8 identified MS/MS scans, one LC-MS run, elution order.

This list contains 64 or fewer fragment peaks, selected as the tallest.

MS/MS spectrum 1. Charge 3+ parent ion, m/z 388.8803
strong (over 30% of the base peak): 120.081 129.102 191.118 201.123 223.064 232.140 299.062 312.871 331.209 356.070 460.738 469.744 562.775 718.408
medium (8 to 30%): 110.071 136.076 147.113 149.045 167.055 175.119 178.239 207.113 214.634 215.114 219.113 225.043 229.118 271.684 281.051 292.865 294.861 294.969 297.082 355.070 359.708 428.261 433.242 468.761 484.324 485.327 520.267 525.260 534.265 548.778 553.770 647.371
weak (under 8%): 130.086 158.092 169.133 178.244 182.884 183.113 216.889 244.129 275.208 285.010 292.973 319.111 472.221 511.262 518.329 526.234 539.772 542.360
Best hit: DLAFAEDKKK (very high)
Bonds covered: 7 of 9 | Protein's organism: Homo sapiens
Identified fragments: [(120.08, "Imm-F"), (129.10, "y1-H2O"), (130.09, "y1-NH3"), (147.11, "y1"), (201.12, "a2"), (229.12, "b2"), (275.21, "y2"), (359.71, "y6^2"), (433.24, "y7^2"), (468.76, "y8^2"), (518.33, "y4"), (647.37, "y5"), (718.41, "y6")]

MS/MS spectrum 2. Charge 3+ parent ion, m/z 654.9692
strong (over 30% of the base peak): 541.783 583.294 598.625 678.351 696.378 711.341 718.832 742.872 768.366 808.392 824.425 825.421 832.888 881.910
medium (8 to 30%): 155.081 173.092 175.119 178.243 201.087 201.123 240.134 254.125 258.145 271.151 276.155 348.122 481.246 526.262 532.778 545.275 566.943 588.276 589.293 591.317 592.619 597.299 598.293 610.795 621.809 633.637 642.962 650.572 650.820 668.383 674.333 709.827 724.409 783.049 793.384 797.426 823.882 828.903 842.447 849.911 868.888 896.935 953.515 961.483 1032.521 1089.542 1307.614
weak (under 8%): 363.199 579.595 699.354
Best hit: AEM(ox)MELNDRFASYIEK (high)
Bonds covered: 6 of 15 | Protein's organism: Homo sapiens
Identified fragments: [(173.09, "a2"), (201.09, "b2"), (258.15, "y2-H2O"), (276.16, "y2"), (348.12, "b3"), (588.28, "y14^3"), (621.81, "y10^2"), (633.64, "precursor-CH4SO^3"), (678.35, "y11^2"), (742.87, "y12^2"), (808.39, "y13^2"), (849.91, "y14-CH4SO^2"), (881.91, "y14^2")]
Apparently also in the isolation window: NRPGSALEKEVESMGAHLNAYSTR (4+, m/z 655.08): y1 175.12, b2 271.15, y3 363.20, y4 526.26, b6 583.29, y5 597.30, b7 696.38, y6 711.34, y7 824.43, b8 825.42, b9 953.52, y8 961.48, y9 1032.52, y10 1089.54, y12 1307.61

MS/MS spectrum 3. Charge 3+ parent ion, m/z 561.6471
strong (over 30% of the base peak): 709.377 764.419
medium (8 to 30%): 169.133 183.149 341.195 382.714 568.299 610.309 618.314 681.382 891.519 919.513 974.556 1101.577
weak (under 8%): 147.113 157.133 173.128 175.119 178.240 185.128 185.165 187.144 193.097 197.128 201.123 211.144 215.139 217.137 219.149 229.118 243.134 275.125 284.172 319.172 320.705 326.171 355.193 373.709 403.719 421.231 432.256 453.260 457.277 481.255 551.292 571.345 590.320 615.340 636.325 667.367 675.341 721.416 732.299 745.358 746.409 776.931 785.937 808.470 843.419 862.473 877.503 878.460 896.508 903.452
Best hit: (pyro)-QRVWGVPIPVFHHK (very high)
Bonds covered: 9 of 13 | Protein's organism: Homo sapiens
Identified fragments: [(147.11, "y1"), (169.13, "int. VP-CO"), (183.15, "int. PI-CO"), (197.13, "int. VP"), (211.14, "int. PI"), (275.13, "int. HH"), (284.17, "y2"), (355.19, "b6^2"), (382.71, "y6^2"), (403.72, "b7^2"), (421.23, "y3"), (457.28, "int. IPVF"), (481.26, "int. PVFH"), (568.30, "y4"), (610.31, "b5"), (618.31, "int. PVFHH"), (667.37, "y5"), (681.38, "a6"), (709.38, "b6"), (764.42, "y6"), (877.50, "y7"), (891.52, "a8"), (919.51, "b8"), (974.56, "y8")]

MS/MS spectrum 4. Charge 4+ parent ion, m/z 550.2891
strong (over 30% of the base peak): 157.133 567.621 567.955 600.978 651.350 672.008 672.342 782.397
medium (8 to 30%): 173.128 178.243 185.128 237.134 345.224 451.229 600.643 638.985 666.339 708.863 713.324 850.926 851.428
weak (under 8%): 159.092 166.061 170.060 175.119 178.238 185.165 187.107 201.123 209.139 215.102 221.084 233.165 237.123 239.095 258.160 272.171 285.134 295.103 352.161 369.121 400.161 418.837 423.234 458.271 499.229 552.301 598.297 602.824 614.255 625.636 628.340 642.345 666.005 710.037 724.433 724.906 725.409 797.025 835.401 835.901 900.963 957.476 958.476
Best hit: AIVDVHFDPTTAFRAPDVAR (very high)
Bonds covered: 12 of 19 | Protein's organism: Homo sapiens
Identified fragments: [(157.13, "a2"), (175.12, "y1"), (185.13, "b2"), (187.11, "int. VD-CO"), (209.14, "int. VH-CO"), (215.10, "int. VD"), (237.13, "int. VH"), (285.13, "int. HF"), (345.22, "y3"), (352.16, "int. DVH"), (400.16, "int. HFD"), (451.23, "int. VDVH"), (499.23, "int. DVHF"), (552.30, "y10^2"), (567.62, "y15^3"), (567.96, "y15^3 13C"), (600.64, "y16^3"), (600.98, "y16^3 13C"), (602.82, "y11^2"), (628.34, "y6"), (638.99, "y17^3"), (642.35, "y12-H2O^2"), (651.35, "y12^2"), (672.01, "y18^3"), (672.34, "y18^3 13C"), (708.86, "y13^2"), (782.40, "y14^2"), (850.93, "y15^2"), (851.43, "y15^2 13C")]

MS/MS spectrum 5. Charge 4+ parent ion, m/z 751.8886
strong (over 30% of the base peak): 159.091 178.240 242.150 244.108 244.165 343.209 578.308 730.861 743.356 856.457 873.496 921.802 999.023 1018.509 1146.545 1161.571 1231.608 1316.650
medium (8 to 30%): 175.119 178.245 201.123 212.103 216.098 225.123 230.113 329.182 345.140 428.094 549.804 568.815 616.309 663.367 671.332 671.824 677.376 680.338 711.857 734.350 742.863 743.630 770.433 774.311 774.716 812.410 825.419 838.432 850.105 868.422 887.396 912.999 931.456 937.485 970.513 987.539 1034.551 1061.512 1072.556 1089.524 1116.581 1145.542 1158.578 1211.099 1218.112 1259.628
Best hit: LQSQLLSIEKEVEEYKNFRPDDPAR (high)
Bonds covered: 10 of 24 | Protein's organism: Homo sapiens
Identified fragments: [(175.12, "y1"), (225.12, "b2-NH3"), (242.15, "b2"), (329.18, "b3"), (343.21, "y3"), (770.43, "b7"), (774.72, "y19^3"), (812.41, "y20^3"), (850.11, "y21^3"), (868.42, "y14^2"), (921.80, "y23^3"), (1061.51, "y17^2"), (1161.57, "y19^2"), (1218.11, "y20^2")]

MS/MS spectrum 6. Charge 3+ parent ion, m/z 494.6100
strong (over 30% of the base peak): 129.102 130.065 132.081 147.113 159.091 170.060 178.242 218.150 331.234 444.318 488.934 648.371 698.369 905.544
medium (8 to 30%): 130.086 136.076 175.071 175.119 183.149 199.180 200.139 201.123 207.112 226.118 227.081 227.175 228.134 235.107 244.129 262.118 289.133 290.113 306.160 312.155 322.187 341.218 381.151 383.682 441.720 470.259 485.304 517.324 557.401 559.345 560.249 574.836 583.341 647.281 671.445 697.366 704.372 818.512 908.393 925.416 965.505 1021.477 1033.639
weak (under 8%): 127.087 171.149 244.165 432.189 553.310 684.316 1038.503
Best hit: WFDKSFNLIIAK (very high)
Bonds covered: 11 of 11 | Protein's organism: Homo sapiens
Identified fragments: [(129.10, "y1-H2O"), (130.09, "y1-NH3"), (147.11, "y1"), (159.09, "Imm-W"), (199.18, "int. LI-CO"), (200.14, "y2-H2O"), (201.12, "y2-NH3"), (207.11, "int. SF-CO"), (218.15, "y2"), (227.18, "int. LI"), (228.13, "int. NL"), (235.11, "int. SF"), (244.13, "int. DK"), (262.12, "int. FN"), (306.16, "a2"), (331.23, "y3"), (341.22, "int. NLI"), (444.32, "y4"), (488.93, "precursor-NH3^3"), (517.32, "y9^2"), (557.40, "y5"), (560.25, "b4-NH3"), (574.84, "y10^2"), (647.28, "b5-NH3"), (648.37, "y11^2"), (671.45, "y6"), (818.51, "y7"), (905.54, "y8"), (908.39, "b7-NH3"), (925.42, "b7"), (1021.48, "b8-NH3"), (1033.64, "y9"), (1038.50, "b8")]

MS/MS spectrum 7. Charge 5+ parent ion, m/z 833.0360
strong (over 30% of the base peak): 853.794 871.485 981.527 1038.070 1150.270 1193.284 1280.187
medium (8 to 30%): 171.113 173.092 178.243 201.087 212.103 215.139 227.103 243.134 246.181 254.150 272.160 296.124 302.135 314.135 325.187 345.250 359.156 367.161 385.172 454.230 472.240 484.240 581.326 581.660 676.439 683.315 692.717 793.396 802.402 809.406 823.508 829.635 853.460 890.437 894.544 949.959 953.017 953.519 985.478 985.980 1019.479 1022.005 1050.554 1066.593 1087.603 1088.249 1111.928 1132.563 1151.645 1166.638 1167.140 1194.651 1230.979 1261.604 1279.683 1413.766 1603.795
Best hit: LGTAEIEDAIADHPAVPESAVIGYPHDIKGEAAFAFIVVK (high)
Bonds covered: 16 of 39 | Protein's organism: Homo sapiens
Identified fragments: [(171.11, "b2"), (173.09, "int. TA"), (201.09, "int. AE"), (215.14, "int. EI-CO"), (227.10, "int. PE"), (243.13, "int. EI"), (246.18, "y2"), (254.15, "b3-H2O"), (272.16, "b3"), (296.12, "int. PES-H2O"), (302.14, "int. TAE"), (314.14, "int. PES"), (325.19, "b4-H2O"), (345.25, "y3"), (359.16, "int. GTAE"), (385.17, "int. PESA"), (454.23, "b5-H2O"), (472.24, "b5"), (484.24, "int. PESAV"), (581.33, "y16^3"), (581.66, "y16^3 13C"), (676.44, "y6"), (793.40, "b16-H2O^2"), (802.40, "b16^2"), (823.51, "y7"), (829.64, "precursor-NH3^5"), (853.46, "y24^3"), (853.79, "y24^3 13C"), (871.49, "y16^2"), (894.54, "y8"), (949.96, "b19-H2O^2"), (953.02, "y17^2"), (953.52, "y17^2 13C"), (981.53, "y18^2"), (985.48, "b20-H2O^2"), (985.98, "b20-H2O^2 13C"), (1038.07, "y19^2"), (1087.60, "y20^2"), (1151.65, "y11"), (1166.64, "y22^2"), (1167.14, "y22^2 13C"), (1279.68, "y24^2"), (1603.80, "b16")]

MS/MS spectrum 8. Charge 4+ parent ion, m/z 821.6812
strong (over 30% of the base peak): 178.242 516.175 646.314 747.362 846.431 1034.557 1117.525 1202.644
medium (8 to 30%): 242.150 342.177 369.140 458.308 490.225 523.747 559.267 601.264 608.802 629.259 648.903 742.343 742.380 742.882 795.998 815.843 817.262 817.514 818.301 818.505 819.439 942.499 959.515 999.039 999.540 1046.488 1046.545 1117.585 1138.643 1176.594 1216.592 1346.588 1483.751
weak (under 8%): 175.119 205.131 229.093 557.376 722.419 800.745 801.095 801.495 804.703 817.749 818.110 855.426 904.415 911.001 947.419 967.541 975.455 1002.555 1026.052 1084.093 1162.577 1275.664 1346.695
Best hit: VFAARDDEAAAVALSSLIHALDDLDM(ox)VAIVR (very high)
Bonds covered: 16 of 30 | Protein's organism: Homo sapiens
Identified fragments: [(175.12, "y1"), (242.15, "int. AAV"), (458.31, "y4"), (523.75, "b10^2"), (557.38, "y5"), (559.27, "b11^2"), (608.80, "b12^2"), (742.38, "y13^2"), (742.88, "y13^2 13C"), (819.44, "y7"), (904.42, "b8"), (942.50, "y17^2"), (975.46, "b9"), (999.04, "y18^2"), (999.54, "y18^2 13C"), (1002.56, "y19-CH4SO^2"), (1026.05, "y19-NH3^2"), (1034.56, "y19^2"), (1046.49, "b10"), (1084.09, "y20^2"), (1117.53, "b11"), (1162.58, "y10"), (1176.59, "b23^2"), (1216.59, "b12"), (1275.66, "y11"), (1346.70, "y12"), (1483.75, "y13")]

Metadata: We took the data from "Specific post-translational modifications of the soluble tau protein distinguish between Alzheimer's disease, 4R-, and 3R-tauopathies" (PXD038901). Taxonomy: Homo sapiens. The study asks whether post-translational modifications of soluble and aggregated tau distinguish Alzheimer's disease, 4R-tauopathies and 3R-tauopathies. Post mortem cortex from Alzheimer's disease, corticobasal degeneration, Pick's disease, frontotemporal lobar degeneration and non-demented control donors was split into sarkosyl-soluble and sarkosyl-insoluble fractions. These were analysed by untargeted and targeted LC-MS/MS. Sample details: material: post mortem brain cortex. The proteins had been digested by trypsin. Peptides were fragmented with HCD and the spectra were recorded on Orbitrap Fusion Lumos.